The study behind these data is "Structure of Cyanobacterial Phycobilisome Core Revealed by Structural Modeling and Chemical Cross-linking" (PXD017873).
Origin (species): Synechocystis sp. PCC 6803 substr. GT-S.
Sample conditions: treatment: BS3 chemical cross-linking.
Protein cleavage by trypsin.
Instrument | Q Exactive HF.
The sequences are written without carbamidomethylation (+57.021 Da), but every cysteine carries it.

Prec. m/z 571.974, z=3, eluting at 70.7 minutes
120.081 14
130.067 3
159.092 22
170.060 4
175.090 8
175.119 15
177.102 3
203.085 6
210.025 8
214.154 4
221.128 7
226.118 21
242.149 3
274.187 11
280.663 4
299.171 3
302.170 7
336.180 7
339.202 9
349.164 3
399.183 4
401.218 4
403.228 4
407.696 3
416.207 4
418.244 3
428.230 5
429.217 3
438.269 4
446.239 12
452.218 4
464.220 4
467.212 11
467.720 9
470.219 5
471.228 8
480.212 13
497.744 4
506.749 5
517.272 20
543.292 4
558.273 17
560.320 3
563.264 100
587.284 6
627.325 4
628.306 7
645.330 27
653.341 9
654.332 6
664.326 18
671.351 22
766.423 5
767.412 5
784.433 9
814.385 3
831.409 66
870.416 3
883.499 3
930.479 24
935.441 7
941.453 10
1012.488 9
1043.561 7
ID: QLGFPQIVWQNEVR, 0.99
Formula: C79H120N22O21; Calculated mass: 1712.8998 Da; Explained intensity: 53%; Protein match: Phycobilisome rod-core linker polypeptide CpcG (cpcG, P73093); Residues: 188-201; Neutral mass: 1712.900 Da
Ion assignments: y6 at 831.409, y5 at 645.330, y7 at 930.479, b6 at 671.351, imm W at 159.092, int(PQ) at 226.118, y4 at 517.272, y1 at 175.119, imm F at 120.081, b4 at 446.239, y2 at 274.187, b6-H2O at 653.341, b7 at 784.433, int(PQI) at 339.202, y8 at 1043.561, y5-NH3 at 628.306, b7-NH3 at 767.412, b7-H2O at 766.423, b4-H2O at 428.230, int(PQIV) at 438.269, b5 at 543.292, a2 at 214.154, y5-H2O at 627.325, y6 2+ at 416.207, y3 at 403.228, b3 at 299.171, y6-NH3 at 814.385, b2 at 242.149, b8 at 883.499, y6-NH3 2+ at 407.696, b4-NH3 at 429.217, a4 at 418.244